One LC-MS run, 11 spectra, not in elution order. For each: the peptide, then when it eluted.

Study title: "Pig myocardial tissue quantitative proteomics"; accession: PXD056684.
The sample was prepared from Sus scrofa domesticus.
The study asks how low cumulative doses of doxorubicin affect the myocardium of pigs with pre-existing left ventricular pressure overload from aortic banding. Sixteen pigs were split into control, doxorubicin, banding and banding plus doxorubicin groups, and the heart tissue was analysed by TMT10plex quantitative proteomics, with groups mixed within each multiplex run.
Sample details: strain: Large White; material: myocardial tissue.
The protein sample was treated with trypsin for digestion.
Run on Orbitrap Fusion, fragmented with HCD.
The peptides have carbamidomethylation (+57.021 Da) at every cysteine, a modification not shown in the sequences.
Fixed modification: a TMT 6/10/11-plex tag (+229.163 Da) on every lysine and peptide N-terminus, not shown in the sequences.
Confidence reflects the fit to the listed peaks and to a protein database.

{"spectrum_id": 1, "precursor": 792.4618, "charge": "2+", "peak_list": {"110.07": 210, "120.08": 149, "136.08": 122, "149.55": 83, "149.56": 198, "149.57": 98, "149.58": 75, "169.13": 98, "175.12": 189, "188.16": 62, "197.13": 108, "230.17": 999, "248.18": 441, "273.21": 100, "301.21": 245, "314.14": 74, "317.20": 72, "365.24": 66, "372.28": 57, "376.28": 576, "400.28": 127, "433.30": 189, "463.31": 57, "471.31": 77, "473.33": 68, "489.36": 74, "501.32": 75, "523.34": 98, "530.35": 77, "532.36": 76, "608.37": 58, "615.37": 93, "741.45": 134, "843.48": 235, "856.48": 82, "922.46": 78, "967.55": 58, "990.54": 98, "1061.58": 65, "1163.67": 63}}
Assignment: AVTNLDFAFK
Probability correct: 99%
Fragment ions: {"376.28": "y1", "523.34": "y2", "741.45": "y4", "856.48": "y5", "301.21": "b1", "400.28": "b2", "501.32": "b3", "615.37": "b4", "843.48": "b6", "990.54": "b7", "1061.58": "b8", "273.21": "a1", "372.28": "a2", "473.33": "a3", "120.08": "immonium F", "230.17": "cleaved tag"}
Recorded at 161.8 min

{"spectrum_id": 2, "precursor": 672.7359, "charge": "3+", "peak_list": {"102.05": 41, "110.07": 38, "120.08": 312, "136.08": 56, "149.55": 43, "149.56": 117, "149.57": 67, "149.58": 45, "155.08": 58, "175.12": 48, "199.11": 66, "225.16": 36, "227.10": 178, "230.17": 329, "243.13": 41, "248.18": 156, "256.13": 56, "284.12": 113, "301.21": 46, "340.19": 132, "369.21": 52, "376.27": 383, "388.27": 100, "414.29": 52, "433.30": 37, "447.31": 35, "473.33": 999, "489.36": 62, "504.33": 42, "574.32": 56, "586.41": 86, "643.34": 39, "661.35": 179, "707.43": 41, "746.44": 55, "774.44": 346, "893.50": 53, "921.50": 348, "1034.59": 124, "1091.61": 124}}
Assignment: ALCSLFIGPELIPK
Probability correct: 99%
Fragment ions: {"376.27": "y1", "473.33": "y2", "586.41": "y3", "301.21": "b1", "414.29": "b2", "574.32": "b3", "661.35": "b4", "774.44": "b5", "921.50": "b6", "1034.59": "b7", "1091.61": "b8", "643.34": "b4-H2O", "746.44": "a5", "893.50": "a6", "155.08": "int GP", "199.11": "int PE-CO", "227.10": "int PE", "243.13": "int EL", "284.12": "int GPE", "340.19": "int PEL", "102.05": "immonium E", "120.08": "immonium F", "230.17": "cleaved tag"}
Recorded at 256.3 min

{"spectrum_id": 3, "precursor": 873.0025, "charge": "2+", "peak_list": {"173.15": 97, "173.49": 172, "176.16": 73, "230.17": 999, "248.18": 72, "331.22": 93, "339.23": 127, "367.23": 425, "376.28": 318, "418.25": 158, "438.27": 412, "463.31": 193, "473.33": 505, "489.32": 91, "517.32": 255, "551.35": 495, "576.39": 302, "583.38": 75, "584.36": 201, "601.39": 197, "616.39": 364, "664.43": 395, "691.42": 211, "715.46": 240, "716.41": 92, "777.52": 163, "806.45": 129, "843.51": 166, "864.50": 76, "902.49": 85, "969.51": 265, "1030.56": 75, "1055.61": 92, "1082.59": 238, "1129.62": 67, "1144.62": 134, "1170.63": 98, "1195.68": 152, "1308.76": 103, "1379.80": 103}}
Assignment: TSVVVQWDQPK
Probability correct: 99%
Fragment ions: {"376.28": "y1", "473.33": "y2", "601.39": "y3", "716.41": "y4", "902.49": "y5", "1030.56": "y6", "1129.62": "y7", "331.22": "b1", "418.25": "b2", "517.32": "b3", "616.39": "b4", "715.46": "b5", "843.51": "b6", "1144.62": "b8", "583.38": "y3-H2O", "584.36": "y3-NH3", "489.32": "a3", "230.17": "cleaved tag"}
Probable second peptide in the scan: HALIIYDDLSK/2 at m/z 873.51, with b2 438.27, y2 463.31, b3 551.35, y3 576.39, b4 664.43, y4 691.42, b5 777.52, y5 806.45, y6 969.51, b7 1055.61, y7 1082.59, b8 1170.63, y8 1195.68, y9 1308.76, y10 1379.80
Recorded at 105.7 min

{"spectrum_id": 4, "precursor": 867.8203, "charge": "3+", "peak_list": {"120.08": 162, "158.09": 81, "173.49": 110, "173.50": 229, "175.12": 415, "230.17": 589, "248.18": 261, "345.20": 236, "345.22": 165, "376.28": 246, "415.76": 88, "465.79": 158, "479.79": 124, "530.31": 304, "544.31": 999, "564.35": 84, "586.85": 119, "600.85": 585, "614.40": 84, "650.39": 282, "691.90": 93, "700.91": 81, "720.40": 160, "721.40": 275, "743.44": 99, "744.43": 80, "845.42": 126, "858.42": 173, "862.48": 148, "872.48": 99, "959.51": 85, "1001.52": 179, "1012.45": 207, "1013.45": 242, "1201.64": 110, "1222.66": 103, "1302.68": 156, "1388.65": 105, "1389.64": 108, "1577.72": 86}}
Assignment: KENQELVTSLEEENLLVR
Probability correct: 99%
Fragment ions: {"175.12": "y1", "614.40": "y5", "743.44": "y6", "872.48": "y7", "1001.52": "y8", "1201.64": "y10", "1302.68": "y11", "415.76": "b3++", "479.79": "b4++", "544.31": "b5++", "600.85": "b6++", "650.39": "b7++", "700.91": "b8++", "744.43": "b9++", "158.09": "y1-NH3", "691.90": "b8-H2O++", "230.17": "cleaved tag"}
Recorded at 145.6 min

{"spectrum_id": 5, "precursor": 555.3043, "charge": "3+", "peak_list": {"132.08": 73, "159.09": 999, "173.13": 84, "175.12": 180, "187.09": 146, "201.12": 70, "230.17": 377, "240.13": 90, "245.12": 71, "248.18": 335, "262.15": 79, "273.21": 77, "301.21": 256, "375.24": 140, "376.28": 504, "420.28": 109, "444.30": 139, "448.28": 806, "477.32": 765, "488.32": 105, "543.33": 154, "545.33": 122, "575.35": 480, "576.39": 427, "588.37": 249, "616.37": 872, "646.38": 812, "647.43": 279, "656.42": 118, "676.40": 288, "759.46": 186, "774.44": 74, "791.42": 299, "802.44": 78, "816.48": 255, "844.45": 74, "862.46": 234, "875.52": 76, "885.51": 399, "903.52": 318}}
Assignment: AFPAWADTSILSR
Probability correct: 99%
Fragment ions: {"175.12": "y1", "262.15": "y2", "375.24": "y3", "488.32": "y4", "575.35": "y5", "676.40": "y6", "791.42": "y7", "862.46": "y8", "301.21": "b1", "448.28": "b2", "545.33": "b3", "616.37": "b4", "802.44": "b5", "245.12": "y2-NH3", "844.45": "y8-H2O", "273.21": "a1", "420.28": "a2", "588.37": "a4", "774.44": "a5", "173.13": "int SI-CO", "201.12": "int SI", "159.09": "immonium W", "230.17": "cleaved tag"}
Probable second peptide in the scan: TLMALGSLAVTK/3 at m/z 555.01, with y1 376.28, b2 444.30, y2 477.32, y3 576.39, b4 646.38, y4 647.43, b5 759.46, b6 816.48, b7 903.52
Recorded at 184.5 min

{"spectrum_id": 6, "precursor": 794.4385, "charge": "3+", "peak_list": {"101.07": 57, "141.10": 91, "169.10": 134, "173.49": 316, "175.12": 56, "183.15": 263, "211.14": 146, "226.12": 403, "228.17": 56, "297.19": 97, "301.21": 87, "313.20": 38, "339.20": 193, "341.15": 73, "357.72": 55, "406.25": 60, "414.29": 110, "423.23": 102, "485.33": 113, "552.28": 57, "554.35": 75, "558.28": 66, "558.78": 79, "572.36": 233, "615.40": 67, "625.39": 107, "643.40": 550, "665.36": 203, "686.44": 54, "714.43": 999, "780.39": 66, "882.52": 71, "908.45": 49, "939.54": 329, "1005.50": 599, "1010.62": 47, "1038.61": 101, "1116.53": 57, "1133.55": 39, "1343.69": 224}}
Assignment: ALASAAPAGVPLQPQDLEFTR
Probability correct: 99%
Fragment ions: {"175.12": "y1", "423.23": "y3", "552.28": "y4", "665.36": "y5", "780.39": "y6", "908.45": "y7", "1005.50": "y8", "1133.55": "y9", "1343.69": "y11", "301.21": "b1", "414.29": "b2", "485.33": "b3", "572.36": "b4", "643.40": "b5", "714.43": "b6", "882.52": "b8", "939.54": "b9", "1038.61": "b10", "1116.53": "y9-NH3", "558.28": "y9-H2O++", "554.35": "b4-H2O", "625.39": "b5-H2O", "615.40": "a5", "686.44": "a6", "1010.62": "a10", "141.10": "int AP-CO", "169.10": "int AP", "183.15": "int PL-CO", "211.14": "int PL", "226.12": "int QP", "339.20": "int PLQ", "341.15": "int PQD", "101.07": "immonium Q", "558.78": "y9-H2O++ isotope"}
Recorded at 188.1 min

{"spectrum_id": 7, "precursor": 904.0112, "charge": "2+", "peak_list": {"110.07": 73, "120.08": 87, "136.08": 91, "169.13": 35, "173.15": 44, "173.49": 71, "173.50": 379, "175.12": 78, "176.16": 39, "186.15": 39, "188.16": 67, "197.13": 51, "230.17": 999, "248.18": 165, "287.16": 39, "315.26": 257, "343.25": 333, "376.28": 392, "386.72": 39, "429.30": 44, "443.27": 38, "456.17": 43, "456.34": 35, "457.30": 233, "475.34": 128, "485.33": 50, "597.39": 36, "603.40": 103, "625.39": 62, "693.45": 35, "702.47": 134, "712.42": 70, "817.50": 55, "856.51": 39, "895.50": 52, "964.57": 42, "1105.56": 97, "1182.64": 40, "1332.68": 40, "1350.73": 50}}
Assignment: INPASMFDVQVK
Probability correct: 99%
Fragment ions: {"376.28": "y1", "475.34": "y2", "603.40": "y3", "702.47": "y4", "817.50": "y5", "964.57": "y6", "1182.64": "y8", "1350.73": "y10", "343.25": "b1", "457.30": "b2", "625.39": "b4", "712.42": "b5", "1105.56": "b8", "1332.68": "b10", "315.26": "a1", "429.30": "a2", "597.39": "a4", "895.50": "p-NH3++", "120.08": "immonium F", "230.17": "cleaved tag"}
Recorded at 184.4 min

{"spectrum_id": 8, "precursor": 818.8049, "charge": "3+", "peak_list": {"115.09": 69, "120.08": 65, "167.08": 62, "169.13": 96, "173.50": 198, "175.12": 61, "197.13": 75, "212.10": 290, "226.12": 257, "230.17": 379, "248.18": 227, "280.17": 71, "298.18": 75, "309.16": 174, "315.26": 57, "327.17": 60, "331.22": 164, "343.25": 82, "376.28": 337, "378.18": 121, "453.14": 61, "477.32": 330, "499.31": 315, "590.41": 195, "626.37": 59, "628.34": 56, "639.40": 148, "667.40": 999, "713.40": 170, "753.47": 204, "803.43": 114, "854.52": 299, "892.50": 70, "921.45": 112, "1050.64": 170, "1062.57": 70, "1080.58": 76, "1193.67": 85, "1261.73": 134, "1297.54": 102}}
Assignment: TPAPAPQTSLPNPVTYLTK
Probability correct: 99%
Fragment ions: {"376.28": "y1", "477.32": "y2", "590.41": "y3", "753.47": "y4", "854.52": "y5", "1050.64": "y7", "1261.73": "y9", "331.22": "b1", "499.31": "b3", "667.40": "b5", "892.50": "b7", "1080.58": "b9", "1193.67": "b10", "1062.57": "b9-H2O", "639.40": "a5", "169.13": "int PV-CO", "197.13": "int PV", "212.10": "int PN", "226.12": "int PQ", "280.17": "int SLP-H2O", "298.18": "int SLP", "309.16": "int PNP", "327.17": "int PQT", "230.17": "cleaved tag"}
Recorded at 188.7 min

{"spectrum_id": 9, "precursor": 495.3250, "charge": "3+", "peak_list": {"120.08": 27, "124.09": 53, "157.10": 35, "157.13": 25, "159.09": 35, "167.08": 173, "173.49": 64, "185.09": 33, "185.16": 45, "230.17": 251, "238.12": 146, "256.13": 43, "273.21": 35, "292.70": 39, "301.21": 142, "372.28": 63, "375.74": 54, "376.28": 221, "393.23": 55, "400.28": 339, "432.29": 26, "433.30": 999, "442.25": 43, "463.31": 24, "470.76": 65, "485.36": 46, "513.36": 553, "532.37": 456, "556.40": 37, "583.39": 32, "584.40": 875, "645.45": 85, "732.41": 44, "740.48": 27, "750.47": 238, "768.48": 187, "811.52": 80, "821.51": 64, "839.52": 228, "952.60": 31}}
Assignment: AVIAPSALVGK
Probability correct: 99%
Fragment ions: {"376.28": "y1", "433.30": "y2", "532.37": "y3", "645.45": "y4", "301.21": "b1", "400.28": "b2", "513.36": "b3", "584.40": "b4", "768.48": "b6", "839.52": "b7", "952.60": "b8", "750.47": "b6-H2O", "821.51": "b7-H2O", "273.21": "a1", "372.28": "a2", "485.36": "a3", "556.40": "a4", "740.48": "a6", "811.52": "a7", "157.10": "int VG", "167.08": "int PS-H2O", "185.09": "int PS", "238.12": "int APS-H2O", "256.13": "int APS", "230.17": "cleaved tag"}
Recorded at 127.4 min

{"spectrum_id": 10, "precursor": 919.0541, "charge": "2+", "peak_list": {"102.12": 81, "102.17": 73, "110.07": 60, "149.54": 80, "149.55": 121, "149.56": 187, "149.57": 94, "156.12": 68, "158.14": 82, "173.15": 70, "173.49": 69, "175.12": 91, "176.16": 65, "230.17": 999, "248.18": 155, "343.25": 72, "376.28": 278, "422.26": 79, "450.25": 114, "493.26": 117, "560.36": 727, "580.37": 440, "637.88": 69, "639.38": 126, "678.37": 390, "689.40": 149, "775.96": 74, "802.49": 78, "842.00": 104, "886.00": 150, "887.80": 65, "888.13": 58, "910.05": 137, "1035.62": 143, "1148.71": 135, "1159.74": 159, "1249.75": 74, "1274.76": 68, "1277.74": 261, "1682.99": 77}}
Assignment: GYLDKLEPSK
Probability correct: 99%
Fragment ions: {"376.28": "y1", "560.36": "y3", "689.40": "y4", "802.49": "y5", "1159.74": "y6", "580.37": "y6++", "637.88": "y7++", "775.96": "y9++", "450.25": "b2", "678.37": "b4", "1035.62": "b5", "1148.71": "b6", "1277.74": "b7", "639.38": "b7++", "422.26": "a2", "1249.75": "a7", "910.05": "p-H2O++", "230.17": "cleaved tag"}
Recorded at 92.7 min

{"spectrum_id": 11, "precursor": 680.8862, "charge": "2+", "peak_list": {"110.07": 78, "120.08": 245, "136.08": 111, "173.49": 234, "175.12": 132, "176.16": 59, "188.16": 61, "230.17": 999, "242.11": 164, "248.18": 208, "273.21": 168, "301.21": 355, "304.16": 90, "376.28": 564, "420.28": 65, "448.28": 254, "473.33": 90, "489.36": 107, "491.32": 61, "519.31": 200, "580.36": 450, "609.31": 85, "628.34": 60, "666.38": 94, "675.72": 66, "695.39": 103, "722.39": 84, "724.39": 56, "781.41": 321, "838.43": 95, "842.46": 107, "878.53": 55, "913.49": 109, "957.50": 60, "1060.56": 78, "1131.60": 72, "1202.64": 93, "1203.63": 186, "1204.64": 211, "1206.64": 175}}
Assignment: AFAFDGFK
Probability correct: 99%
Fragment ions: {"376.28": "y1", "580.36": "y3", "695.39": "y4", "842.46": "y5", "913.49": "y6", "1060.56": "y7", "301.21": "b1", "448.28": "b2", "519.31": "b3", "666.38": "b4", "781.41": "b5", "838.43": "b6", "273.21": "a1", "420.28": "a2", "491.32": "a3", "120.08": "immonium F", "230.17": "cleaved tag"}
Recorded at 147.5 min